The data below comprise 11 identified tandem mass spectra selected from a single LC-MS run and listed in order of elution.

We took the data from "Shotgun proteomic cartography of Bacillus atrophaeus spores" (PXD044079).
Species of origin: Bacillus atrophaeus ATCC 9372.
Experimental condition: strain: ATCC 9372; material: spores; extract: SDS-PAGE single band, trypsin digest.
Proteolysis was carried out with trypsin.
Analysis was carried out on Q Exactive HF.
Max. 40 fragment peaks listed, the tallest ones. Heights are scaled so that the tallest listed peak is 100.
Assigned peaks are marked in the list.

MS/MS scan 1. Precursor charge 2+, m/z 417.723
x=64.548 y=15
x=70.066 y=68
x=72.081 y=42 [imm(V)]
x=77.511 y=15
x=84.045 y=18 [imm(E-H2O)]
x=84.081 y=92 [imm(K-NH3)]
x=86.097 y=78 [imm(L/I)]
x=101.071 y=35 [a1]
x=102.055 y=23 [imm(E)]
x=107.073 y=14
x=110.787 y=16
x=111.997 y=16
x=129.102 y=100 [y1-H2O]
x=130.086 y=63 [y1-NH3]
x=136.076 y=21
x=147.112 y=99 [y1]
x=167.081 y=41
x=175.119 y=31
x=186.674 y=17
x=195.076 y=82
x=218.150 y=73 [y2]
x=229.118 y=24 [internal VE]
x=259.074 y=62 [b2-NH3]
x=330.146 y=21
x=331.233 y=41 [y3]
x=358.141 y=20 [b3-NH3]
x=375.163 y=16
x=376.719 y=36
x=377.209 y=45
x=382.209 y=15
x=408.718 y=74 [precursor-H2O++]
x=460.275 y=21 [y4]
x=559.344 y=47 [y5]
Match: QM(+15.99)VELAK 0.99

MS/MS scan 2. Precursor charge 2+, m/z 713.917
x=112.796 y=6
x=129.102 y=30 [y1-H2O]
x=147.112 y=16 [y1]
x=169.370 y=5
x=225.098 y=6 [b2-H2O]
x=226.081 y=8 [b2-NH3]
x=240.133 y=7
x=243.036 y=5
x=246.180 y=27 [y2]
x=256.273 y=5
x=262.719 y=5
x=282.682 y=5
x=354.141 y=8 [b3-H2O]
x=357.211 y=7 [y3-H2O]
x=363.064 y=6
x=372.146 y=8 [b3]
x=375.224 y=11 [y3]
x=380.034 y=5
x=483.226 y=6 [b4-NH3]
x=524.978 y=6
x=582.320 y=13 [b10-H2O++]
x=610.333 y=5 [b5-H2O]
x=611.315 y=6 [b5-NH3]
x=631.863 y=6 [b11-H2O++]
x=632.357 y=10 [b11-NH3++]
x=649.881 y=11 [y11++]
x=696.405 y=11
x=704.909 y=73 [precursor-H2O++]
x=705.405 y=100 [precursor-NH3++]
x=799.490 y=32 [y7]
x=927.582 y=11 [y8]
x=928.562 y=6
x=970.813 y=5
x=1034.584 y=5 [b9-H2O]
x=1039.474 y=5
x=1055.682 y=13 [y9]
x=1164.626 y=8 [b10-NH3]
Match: QNEKKPTLIEVK 0.99

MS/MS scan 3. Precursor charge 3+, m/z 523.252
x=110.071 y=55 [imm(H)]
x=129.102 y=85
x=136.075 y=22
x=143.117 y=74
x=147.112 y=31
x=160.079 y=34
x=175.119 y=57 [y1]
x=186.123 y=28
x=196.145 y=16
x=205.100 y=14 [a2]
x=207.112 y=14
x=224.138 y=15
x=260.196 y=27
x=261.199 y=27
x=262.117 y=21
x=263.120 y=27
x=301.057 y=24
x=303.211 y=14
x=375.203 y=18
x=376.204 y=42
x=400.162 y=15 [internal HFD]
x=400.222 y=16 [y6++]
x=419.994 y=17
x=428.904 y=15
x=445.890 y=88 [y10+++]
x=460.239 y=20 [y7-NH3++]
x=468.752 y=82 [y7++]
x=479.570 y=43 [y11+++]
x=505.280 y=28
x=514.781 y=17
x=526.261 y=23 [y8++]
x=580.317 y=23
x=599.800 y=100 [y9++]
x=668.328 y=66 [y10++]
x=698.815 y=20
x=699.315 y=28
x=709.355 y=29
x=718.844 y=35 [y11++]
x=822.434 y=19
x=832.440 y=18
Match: MTHFDHERIPER 0.99

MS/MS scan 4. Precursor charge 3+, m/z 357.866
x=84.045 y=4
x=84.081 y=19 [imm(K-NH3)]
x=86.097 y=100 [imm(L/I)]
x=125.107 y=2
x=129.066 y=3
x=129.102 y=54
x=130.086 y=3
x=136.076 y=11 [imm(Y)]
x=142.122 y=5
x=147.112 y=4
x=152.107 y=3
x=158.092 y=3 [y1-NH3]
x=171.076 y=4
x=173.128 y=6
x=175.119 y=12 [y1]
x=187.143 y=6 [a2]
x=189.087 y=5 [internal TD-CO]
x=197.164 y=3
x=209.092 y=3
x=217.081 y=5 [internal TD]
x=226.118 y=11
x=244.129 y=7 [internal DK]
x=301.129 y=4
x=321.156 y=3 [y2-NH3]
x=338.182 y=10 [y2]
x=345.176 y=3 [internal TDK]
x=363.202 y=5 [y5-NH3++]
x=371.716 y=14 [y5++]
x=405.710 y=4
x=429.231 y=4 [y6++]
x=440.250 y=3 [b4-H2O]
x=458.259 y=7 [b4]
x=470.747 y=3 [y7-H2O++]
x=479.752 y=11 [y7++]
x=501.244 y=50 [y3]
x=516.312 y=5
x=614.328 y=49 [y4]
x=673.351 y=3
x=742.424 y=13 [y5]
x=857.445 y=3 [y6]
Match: LTDKIYYR 0.99

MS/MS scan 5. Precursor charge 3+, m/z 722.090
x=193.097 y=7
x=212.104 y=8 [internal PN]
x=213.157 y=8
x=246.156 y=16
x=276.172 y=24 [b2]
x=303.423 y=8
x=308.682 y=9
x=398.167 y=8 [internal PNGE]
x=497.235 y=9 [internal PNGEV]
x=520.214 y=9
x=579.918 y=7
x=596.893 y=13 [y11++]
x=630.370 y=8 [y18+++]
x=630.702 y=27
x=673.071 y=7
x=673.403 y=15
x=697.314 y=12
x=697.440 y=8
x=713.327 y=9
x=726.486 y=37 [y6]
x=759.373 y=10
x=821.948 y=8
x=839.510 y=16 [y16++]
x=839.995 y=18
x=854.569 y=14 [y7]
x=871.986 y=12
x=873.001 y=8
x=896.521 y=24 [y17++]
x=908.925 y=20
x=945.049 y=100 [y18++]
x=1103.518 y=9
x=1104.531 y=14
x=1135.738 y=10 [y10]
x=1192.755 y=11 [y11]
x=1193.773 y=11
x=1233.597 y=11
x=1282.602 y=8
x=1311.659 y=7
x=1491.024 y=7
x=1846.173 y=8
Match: FKPNGEVAEGPAIKPLKQIK 0.90

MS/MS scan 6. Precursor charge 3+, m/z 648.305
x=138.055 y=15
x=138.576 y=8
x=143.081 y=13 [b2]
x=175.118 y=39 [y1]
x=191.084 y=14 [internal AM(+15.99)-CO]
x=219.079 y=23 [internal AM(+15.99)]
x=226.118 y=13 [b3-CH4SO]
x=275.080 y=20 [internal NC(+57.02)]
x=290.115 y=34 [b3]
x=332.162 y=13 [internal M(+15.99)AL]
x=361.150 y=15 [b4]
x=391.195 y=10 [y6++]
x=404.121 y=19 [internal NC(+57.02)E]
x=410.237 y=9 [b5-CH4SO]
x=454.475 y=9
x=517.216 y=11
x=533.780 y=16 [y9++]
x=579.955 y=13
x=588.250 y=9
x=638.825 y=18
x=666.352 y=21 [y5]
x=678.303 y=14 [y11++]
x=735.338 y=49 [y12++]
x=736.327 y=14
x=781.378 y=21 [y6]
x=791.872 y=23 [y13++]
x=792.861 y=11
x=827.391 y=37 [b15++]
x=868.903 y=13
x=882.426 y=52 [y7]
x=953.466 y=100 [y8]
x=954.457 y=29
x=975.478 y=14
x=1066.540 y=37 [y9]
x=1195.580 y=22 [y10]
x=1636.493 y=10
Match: AAM(+15.99)ALNC(+57.02)EIATDTKFDR 0.99

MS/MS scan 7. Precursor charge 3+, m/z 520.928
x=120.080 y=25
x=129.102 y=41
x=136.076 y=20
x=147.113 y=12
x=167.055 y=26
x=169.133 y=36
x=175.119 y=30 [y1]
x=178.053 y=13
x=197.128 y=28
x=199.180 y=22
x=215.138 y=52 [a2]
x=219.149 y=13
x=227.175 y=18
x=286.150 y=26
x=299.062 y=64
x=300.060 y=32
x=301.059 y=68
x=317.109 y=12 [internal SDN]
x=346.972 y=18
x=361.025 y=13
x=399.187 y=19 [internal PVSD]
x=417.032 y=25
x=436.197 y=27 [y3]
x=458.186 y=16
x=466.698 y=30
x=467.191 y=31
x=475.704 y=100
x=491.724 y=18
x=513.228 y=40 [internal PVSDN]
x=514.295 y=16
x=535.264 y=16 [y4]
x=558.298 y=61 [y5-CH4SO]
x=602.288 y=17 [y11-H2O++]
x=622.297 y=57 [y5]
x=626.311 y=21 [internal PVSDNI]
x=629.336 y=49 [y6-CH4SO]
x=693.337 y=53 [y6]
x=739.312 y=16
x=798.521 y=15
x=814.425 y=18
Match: ELPVSDNIASVNM(+15.99)R 0.90

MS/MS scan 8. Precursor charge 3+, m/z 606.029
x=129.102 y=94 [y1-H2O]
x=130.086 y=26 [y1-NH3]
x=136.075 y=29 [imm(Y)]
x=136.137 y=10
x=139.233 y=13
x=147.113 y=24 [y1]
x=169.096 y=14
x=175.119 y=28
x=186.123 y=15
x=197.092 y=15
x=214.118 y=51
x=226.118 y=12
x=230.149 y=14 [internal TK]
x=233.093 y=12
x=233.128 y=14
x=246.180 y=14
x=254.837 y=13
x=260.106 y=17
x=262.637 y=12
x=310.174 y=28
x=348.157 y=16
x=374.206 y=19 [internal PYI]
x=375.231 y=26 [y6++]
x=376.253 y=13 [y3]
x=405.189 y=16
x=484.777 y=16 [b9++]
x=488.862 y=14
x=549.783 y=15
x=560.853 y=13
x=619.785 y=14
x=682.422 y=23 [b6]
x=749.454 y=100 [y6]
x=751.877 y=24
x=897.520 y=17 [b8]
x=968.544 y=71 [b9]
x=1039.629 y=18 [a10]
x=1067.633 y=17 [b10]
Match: AIREVLSQAVPYITKK 0.90

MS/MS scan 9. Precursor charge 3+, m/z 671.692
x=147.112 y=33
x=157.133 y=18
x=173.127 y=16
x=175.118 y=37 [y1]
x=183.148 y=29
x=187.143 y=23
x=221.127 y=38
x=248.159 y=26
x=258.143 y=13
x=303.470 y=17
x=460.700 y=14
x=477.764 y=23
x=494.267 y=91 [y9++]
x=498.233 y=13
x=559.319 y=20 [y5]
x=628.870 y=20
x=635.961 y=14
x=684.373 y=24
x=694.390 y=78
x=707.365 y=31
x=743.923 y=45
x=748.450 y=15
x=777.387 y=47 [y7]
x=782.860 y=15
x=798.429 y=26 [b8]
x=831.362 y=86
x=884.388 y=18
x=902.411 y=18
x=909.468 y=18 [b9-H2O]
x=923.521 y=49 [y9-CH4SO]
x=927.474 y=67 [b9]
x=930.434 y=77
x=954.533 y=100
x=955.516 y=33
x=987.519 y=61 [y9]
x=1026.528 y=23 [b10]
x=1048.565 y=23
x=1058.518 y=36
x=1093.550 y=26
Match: AKVVEAEAEVPLAM(+15.99)AEALR 0.90

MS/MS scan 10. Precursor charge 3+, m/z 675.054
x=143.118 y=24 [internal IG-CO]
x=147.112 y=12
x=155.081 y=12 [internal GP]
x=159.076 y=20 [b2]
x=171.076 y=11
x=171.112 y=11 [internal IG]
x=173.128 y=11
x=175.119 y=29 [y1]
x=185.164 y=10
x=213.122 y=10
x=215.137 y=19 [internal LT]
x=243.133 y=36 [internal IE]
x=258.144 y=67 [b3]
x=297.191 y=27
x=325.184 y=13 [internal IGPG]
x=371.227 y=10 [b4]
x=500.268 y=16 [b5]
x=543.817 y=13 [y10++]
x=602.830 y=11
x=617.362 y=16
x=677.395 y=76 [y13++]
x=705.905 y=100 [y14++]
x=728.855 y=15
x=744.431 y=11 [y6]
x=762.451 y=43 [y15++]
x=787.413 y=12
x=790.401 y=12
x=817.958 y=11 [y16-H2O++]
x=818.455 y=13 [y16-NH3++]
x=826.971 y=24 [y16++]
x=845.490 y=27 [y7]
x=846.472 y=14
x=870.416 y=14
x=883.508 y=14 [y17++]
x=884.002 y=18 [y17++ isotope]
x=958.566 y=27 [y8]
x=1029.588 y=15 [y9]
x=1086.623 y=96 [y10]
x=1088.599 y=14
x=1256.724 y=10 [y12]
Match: TGVIEIGPGIGALTEQLAKR 0.99

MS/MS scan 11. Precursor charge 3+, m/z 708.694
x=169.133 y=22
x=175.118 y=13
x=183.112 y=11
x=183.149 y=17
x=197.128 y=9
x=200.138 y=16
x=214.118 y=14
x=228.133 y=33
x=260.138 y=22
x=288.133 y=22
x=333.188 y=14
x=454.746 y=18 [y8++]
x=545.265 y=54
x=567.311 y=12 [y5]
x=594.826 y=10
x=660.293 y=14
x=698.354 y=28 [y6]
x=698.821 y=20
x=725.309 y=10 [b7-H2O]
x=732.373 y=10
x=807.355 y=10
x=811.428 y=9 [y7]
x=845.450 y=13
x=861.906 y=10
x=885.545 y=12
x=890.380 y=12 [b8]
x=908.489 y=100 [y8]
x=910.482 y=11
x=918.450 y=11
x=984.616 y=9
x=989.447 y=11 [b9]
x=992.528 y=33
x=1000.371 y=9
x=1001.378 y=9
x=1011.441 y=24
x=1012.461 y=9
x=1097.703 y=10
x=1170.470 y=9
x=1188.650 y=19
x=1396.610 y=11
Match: EALDQEGFVNIPIMSYAVK 0.90
Probable co-eluting peptide: LNPVFLLDEIDK/2 at m/z 708.39, with b2 228.133, y6 732.373, y7 845.450, y8 992.528, y10 1188.650